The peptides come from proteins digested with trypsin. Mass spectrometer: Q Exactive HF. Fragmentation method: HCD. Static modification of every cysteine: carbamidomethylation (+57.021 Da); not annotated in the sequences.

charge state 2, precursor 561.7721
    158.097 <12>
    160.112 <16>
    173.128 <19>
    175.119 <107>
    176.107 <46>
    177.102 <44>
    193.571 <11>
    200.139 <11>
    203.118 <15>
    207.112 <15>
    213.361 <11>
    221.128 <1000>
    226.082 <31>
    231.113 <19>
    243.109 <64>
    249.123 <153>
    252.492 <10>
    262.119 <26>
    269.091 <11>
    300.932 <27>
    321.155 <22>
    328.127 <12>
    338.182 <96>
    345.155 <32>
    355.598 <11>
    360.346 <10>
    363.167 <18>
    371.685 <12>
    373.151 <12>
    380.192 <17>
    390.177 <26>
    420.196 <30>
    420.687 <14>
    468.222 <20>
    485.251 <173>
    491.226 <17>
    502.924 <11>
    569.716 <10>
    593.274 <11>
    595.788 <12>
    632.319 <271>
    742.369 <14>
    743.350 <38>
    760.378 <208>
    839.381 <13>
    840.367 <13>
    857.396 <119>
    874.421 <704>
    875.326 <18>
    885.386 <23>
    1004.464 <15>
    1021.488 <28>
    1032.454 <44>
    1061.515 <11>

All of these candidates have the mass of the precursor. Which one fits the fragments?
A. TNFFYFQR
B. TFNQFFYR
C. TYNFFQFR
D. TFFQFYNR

B, which is TFNQFFYR.

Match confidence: 99%
Matched peaks:
- 221.128: a2
- 874.421: y6
- 632.319: y4
- 760.378: y5
- 485.251: y3
- 249.123: b2
- 857.396: y6-NH3
- 175.119: y1
- 338.182: y2
- 243.109: internal-NQ
- 743.350: y5-NH3
- 345.155: b3-H2O
- 1021.488: y7
- 262.119: internal-FN
- 390.177: internal-FNQ
- 321.155: y2-NH3
- 468.222: y3-NH3
- 231.113: b2-H2O
- 363.167: b3
- 491.226: b4
- 1004.464: y7-NH3